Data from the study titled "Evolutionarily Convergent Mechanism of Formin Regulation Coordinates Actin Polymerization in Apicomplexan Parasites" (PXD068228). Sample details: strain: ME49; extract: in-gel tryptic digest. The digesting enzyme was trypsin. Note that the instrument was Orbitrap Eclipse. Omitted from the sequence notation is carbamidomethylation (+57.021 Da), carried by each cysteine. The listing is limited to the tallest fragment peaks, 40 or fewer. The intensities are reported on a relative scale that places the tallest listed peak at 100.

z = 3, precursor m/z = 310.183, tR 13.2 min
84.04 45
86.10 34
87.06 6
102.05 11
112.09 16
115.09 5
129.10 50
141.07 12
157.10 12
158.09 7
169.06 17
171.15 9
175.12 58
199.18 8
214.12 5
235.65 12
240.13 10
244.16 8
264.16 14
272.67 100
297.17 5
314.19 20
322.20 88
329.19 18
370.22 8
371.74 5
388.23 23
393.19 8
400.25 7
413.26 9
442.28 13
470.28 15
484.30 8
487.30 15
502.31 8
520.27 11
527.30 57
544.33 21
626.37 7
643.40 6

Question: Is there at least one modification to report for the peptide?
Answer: None to report.

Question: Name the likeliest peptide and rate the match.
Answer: EGVVGGVRR
P(correct): 99%

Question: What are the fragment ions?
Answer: 84.04: imm. E-H2O, 102.05: a1, 112.09: imm. R-NH3, 129.10: GV-CO internal, 157.10: GV internal, 158.09: y1-NH3, 169.06: b2-H2O, 175.12: y1, 214.12: VGG internal, 235.65: y4-NH3(2+), 244.16: y4(2+), 264.16: y5-NH3(2+), 272.67: y5(2+), 314.19: y2-NH3, 322.20: y6(2+), 370.22: GGVR internal, 371.74: y7(2+), 400.25: y8(2+), 413.26: y3-NH3, 470.28: y4-NH3, 527.30: y5-NH3, 544.33: y5, 626.37: y6-NH3, 643.40: y6

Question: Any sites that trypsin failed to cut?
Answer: The sequence shows 1: after R8.

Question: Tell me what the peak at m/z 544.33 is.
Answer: Peak at m/z 544.33, assigned y5: the last 5 residues (GGVRR), charge 1+.

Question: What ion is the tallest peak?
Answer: m/z 272.67 is assigned as y5(2+), that is, the last 5 residues (GGVRR), charge 2+.